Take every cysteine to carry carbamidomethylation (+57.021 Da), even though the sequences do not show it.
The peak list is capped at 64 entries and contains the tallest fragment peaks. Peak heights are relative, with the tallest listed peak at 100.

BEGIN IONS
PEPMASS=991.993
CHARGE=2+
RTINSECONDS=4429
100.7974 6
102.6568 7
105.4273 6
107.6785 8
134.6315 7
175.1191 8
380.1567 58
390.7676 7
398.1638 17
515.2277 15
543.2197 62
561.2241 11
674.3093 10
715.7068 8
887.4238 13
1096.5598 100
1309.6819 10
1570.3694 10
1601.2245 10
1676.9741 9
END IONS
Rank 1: [-17.0265]-QGAGTYLNVPWSEFFKR
Confidence: 0.90
Modified residues: cyclisation to pyroglutamate on the N-terminus; Theoretical neutral mass: 1981.9686 Da; Cleavages seen: 5 of 16; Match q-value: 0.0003; Organism: Homo sapiens
Peak assignments:
175.1191	y1+ +R
1096.5598	y8+
1309.6819	y10+ +NV
398.1638	b5+
561.2241	b6+ +Y
674.3093	b7+ +L
887.4238	b9+ +NV
380.1567	b5-H2O+
543.2197	b6-H2O+

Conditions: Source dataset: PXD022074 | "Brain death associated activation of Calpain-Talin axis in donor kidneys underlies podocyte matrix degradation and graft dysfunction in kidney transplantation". The sample was obtained from Homo sapiens. The sample: run type: fraction series; material: kidney cortex biopsy, pooled; fraction: gel slice 07. Protease: trypsin. Tandem mass spectra were obtained on Q Exactive HF.